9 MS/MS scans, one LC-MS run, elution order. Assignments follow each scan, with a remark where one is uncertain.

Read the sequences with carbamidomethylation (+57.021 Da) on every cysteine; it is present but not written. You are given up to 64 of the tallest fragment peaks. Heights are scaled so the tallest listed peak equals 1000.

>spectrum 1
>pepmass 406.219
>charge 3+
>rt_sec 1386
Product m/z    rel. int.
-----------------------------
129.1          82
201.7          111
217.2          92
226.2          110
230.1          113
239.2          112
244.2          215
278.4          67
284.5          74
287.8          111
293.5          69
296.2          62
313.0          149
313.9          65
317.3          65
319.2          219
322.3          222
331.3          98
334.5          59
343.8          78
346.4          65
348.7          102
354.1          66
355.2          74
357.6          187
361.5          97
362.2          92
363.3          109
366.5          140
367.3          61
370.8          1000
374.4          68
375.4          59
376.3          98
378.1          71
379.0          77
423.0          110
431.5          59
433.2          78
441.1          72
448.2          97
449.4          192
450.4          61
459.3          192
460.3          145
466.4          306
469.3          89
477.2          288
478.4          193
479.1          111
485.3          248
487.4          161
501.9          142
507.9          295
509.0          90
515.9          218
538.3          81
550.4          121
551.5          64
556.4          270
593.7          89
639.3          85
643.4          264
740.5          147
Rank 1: QAHT[Dehydrated]GPSALQPK 0.80
Fragment annotation: 370.8 = y7++, 477.2 = b5+, 556.4 = y5+, 643.4 = y6+, 485.3 = y4+, 322.3 = y6++ or b7-H2O++, 319.2 = b3-H2O+, 244.2 = y2+, 459.3 = b5-H2O+, 487.4 = b10++, 740.5 = y7+, 239.2 = b5++, 287.8 = b6++, 226.2 = y2-H2O+, 331.3 = b7++, 129.1 = y1-H2O+, 538.3 = y5-H2O+, 355.2 = y3-NH3+

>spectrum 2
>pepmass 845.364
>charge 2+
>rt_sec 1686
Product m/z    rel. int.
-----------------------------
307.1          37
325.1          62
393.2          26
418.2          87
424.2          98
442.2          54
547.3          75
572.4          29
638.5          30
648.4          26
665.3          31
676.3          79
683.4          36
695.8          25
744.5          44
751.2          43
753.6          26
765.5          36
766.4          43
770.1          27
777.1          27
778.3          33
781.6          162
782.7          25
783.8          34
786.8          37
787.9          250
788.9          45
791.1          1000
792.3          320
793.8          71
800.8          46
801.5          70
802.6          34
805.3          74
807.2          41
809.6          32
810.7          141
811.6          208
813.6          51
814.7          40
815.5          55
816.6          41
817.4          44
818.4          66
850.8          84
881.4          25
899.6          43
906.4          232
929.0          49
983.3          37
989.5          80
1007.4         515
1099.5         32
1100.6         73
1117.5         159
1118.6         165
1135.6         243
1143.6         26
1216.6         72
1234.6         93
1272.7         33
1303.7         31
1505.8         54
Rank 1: IADSS[Dehydrated]VQTDDEEGEGR 0.50; else IADS[Dehydrated]SVQTDDEEGEGR 0.20; else IADSSVQT[Dehydrated]DDEEGEGR 0.05; else IAD[Dehydrated]SSVQTDDEEGEGR 0.05
Fragment annotation (first sequence): 1007.4 = y9+, 1135.6 = y10+, 906.4 = y8+, 1117.5 = y10-H2O+, 1234.6 = y11+, 418.2 = y4+, 989.5 = y9-H2O+, 676.3 = y6+, 547.3 = y5+, 1216.6 = y11-H2O+, 1505.8 = y14+, 899.6 = b9+, 766.4 = b8-H2O+, 683.4 = b7+, 1272.7 = b12+, 1303.7 = y12+, 1143.6 = b11+, 881.4 = b9-H2O+, 695.8 = y13++

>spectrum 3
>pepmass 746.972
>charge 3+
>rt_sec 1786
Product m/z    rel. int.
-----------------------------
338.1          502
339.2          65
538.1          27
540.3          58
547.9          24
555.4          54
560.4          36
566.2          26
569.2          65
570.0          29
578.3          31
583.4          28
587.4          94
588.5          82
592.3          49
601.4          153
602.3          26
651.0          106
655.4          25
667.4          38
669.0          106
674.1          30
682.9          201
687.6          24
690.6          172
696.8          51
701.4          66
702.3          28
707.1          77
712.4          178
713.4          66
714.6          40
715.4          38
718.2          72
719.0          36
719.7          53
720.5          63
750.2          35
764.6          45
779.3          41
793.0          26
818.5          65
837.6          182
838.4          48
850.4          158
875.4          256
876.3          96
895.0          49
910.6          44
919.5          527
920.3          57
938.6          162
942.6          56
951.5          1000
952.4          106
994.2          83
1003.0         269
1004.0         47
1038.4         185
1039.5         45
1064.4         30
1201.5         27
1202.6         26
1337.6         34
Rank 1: SM[Oxidation]ESN[Deamidated]GRPSTHYYGDSDYR 0.98
PTMs: oxidation on M2 and deamidation on N5; Calculated mass: 2237.8920 Da; Backbone bonds with an ion: 12 of 18
Fragment annotation: 951.5 = b17++, 338.1 = y2+, 1003.0 = y17++, 875.4 = y7+, 682.9 = b12++, 1038.4 = y8+, 837.6 = y14++, 712.4 = y6+, 938.6 = y16++, 850.4 = b15++, 601.4 = b11++, 669.0 = y17+++, 713.4 = y6+ 13C, 540.3 = y4+, 895.0 = y15++, 1039.5 = y8+ 13C, 779.3 = b7+, 1064.4 = b10+, 1201.5 = b11+, 793.0 = b14++, 566.2 = b5+, 655.4 = y5+

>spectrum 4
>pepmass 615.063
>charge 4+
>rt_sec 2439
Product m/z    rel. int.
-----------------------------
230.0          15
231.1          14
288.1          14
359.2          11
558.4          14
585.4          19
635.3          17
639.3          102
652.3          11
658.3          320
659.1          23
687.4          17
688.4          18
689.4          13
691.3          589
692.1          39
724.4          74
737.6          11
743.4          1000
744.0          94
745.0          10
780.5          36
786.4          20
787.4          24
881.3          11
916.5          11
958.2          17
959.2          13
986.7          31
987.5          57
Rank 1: TQ[Deamidated]GVVGPGPHEEQRPYPQGLPGR 0.45; else TQGVVGPGPHEEQ[Deamidated]RPYPQGLPGR 0.35
Fragment annotation (first sequence): 743.4 = y21+++, 691.3 = y19+++, 658.3 = y18+++, 639.3 = y17+++, 724.4 = y7+, 986.7 = y18++

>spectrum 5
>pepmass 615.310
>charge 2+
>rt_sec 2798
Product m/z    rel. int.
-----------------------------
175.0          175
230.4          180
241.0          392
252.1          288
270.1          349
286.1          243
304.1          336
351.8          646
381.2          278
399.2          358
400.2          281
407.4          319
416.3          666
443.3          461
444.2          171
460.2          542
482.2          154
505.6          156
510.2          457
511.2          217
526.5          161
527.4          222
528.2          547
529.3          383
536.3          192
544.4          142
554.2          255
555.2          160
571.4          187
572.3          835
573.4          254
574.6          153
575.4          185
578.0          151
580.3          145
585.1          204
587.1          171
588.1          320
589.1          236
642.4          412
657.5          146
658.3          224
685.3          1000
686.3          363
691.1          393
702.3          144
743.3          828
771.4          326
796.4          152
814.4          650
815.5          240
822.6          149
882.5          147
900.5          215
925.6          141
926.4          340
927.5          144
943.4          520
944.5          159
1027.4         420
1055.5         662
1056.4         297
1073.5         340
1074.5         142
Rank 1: [Formyl]-LQEELERER 0.90
PTMs: formylation on the N-terminus; Calculated mass: 1228.6048 Da; Backbone bonds with an ion: 6 of 8
Fragment annotation: 416.3 = y6++, 1055.5 = b8+, 351.8 = y5++, 528.2 = b4+, 460.2 = y3+, 510.2 = b4-H2O+, 399.2 = b3+, 270.1 = b2+, 926.4 = b7+, 304.1 = y2+, 1056.4 = b8+ 13C, 252.1 = b2-H2O+, 381.2 = b3-H2O+, 286.1 = y2-H2O+ or y4-H2O++, 175.0 = y1+, 702.3 = y5+, 927.5 = b7+ 13C

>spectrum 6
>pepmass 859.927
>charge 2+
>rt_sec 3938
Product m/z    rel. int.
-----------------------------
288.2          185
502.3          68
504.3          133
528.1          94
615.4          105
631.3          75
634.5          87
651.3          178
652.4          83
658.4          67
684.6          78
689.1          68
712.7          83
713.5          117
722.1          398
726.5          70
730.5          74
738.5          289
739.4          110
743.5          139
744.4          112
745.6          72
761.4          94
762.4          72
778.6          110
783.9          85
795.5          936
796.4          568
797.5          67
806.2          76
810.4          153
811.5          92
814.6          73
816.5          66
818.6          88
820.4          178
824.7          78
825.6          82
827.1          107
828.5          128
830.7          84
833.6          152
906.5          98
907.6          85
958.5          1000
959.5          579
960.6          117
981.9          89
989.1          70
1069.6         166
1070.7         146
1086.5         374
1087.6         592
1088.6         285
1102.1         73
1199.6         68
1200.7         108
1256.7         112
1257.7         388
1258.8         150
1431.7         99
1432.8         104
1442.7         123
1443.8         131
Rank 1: YLGQGLQ[Deamidated]YGSFTDLR 0.75; else YLGQ[Deamidated]GLQYGSFTDLR 0.20
Fragment annotation (first sequence): 958.5 = y8+, 795.5 = y7+, 1087.6 = y9+, 959.5 = y8+ 13C, 796.4 = y7+ 13C, 722.1 = y13++, 1257.7 = y11+, 738.5 = y6+, 1088.6 = y9+ 13C, 288.2 = y2+, 651.3 = y5+, 1258.8 = y11+ 13C, 743.5 = b7-H2O+, 504.3 = y4+, 1443.8 = y13+ 13C, 1442.7 = y13+, 739.4 = y6+ 13C, 778.6 = y14++, 1200.7 = y10+, 615.4 = b6-NH3+, 1432.8 = b13+ 13C, 1431.7 = b13+, 906.5 = b8-H2O+, 761.4 = b7+, 652.4 = y5+ 13C, 502.3 = b5-NH3+

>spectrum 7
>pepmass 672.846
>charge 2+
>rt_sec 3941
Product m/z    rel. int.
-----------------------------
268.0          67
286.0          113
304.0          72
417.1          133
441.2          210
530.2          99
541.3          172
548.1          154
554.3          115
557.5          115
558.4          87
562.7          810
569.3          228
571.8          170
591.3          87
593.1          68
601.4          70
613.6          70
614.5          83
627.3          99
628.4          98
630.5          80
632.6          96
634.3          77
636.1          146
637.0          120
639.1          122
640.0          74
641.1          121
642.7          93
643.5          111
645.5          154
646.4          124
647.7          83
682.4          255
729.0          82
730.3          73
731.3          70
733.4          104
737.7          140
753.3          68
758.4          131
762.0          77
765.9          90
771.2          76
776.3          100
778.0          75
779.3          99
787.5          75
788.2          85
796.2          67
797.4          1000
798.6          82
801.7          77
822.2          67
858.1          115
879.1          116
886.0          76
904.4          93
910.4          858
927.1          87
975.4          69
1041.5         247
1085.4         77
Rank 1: no confident match

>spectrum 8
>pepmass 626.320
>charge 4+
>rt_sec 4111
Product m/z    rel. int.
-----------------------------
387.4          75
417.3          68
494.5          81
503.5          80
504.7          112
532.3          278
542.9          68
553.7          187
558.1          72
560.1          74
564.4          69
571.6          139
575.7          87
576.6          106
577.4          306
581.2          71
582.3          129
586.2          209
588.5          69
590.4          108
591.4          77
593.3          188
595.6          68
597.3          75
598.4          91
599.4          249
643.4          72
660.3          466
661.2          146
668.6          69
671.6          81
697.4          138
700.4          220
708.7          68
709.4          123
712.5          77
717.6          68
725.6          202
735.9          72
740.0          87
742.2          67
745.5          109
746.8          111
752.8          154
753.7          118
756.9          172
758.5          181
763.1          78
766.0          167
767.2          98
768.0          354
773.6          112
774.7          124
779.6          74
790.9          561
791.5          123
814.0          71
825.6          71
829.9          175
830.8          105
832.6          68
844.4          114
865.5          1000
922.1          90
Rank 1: VSHEEN[Deamidated]QHLQLTIQALQDELR 0.80; else VSHEENQ[Deamidated]HLQLTIQALQDELR 0.10; else VSHEENQHLQ[Deamidated]LTIQALQDELR 0.05
Fragment annotation (first sequence): 865.5 = b15++, 660.3 = y5+, 577.4 = b15+++, 532.3 = y4+, 829.9 = b14++, 766.0 = b13++, 661.2 = y5+ 13C, 697.4 = b6+, 582.3 = b5+, 709.4 = b12++, 844.4 = y7+, 773.6 = y6+, 922.1 = b16++, 387.4 = y6++, 417.3 = y3+

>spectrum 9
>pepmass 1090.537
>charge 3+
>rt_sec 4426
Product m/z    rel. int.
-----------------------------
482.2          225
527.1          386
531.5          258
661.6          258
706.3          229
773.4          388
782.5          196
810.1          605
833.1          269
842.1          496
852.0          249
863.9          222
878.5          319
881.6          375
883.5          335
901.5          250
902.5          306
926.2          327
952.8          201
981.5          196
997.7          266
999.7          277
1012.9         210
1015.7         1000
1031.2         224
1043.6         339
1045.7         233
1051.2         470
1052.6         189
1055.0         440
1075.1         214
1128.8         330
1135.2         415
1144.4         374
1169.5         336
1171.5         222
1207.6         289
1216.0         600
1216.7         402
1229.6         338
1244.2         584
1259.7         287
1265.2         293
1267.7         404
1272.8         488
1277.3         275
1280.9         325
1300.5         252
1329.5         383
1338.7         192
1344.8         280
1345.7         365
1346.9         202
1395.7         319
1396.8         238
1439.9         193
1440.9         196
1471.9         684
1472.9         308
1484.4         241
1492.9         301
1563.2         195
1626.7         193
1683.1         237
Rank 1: QLQELEDKQN[Ammonia-loss]ADISAMQDTINKLENELR 0.40; else QLQELEDKQ[Ammonia-loss]NADISAMQDTINKLENELR 0.30
Fragment annotation (first sequence): 1015.7 = y8+, 773.4 = y6+, 881.6 = y15++, 1229.6 = y10+, 1128.8 = y9+, 1280.9 = b11+, 1395.7 = b12+, 1265.2 = y22++, 1207.6 = y21++, 1344.8 = y11+, 997.7 = y8-H2O+, 531.5 = y4+, 901.5 = y7+, 1396.8 = b12+ 13C, 1031.2 = y18++

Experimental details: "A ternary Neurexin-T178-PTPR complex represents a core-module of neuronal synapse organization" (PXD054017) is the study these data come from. Species listed for the study: Mus musculus and Rattus norvegicus. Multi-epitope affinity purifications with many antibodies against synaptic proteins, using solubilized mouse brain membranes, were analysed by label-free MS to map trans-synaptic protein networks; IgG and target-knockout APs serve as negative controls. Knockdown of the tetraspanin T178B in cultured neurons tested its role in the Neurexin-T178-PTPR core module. Peptides were generated by digestion with trypsin. Fragmentation method: CID. Low-resolution MS/MS; allow 0.5 m/z on fragment masses.